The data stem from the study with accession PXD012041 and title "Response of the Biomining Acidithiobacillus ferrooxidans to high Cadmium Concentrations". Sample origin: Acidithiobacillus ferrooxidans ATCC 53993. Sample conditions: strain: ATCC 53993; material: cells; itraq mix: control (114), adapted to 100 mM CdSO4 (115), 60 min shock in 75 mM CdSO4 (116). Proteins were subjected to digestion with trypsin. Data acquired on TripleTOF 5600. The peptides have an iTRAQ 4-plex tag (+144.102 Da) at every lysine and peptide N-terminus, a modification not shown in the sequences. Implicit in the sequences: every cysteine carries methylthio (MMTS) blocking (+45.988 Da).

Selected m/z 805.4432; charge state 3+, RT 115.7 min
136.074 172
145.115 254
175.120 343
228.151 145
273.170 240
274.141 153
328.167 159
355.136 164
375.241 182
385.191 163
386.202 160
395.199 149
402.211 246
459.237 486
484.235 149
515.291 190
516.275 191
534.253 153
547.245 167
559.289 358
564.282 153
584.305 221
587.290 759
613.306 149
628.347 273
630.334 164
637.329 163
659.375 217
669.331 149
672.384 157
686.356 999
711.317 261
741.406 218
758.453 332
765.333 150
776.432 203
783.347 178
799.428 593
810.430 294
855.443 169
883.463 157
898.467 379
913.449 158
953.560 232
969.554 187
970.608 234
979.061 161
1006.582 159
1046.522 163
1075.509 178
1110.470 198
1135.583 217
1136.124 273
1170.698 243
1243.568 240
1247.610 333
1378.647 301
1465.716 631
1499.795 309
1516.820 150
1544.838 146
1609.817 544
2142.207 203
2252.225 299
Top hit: QADGAVLVSSGDTVVLVTAVGRR
Confidence in the match: strong
Not ruled out: none
Calculated mass: 2413.3411 Da
Share of listed intensity explained: 32%
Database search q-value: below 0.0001
From protein: Polyribonucleotide nucleotidyltransferase (pnp, B5EMD4)
Position in protein: 25-47
Organism: Acidithiobacillus ferrooxidans
Observed mass: 2413.308 Da
Order taken from the database: A2-D3, G4-A5, S9-V14, V15-L16, V17-R22
Explained peaks:
  175.12 y1
  758.45 y7
  970.61 y9
  1516.82 y15
  2142.21 y22
  273.17 b1
  459.24 b3
  587.29 b5
  686.36 b6
  799.43 b7
  1499.80 y15-NH3
  969.55 y20-H2O^2+
  669.33 b6-NH3
  274.14 internal VSS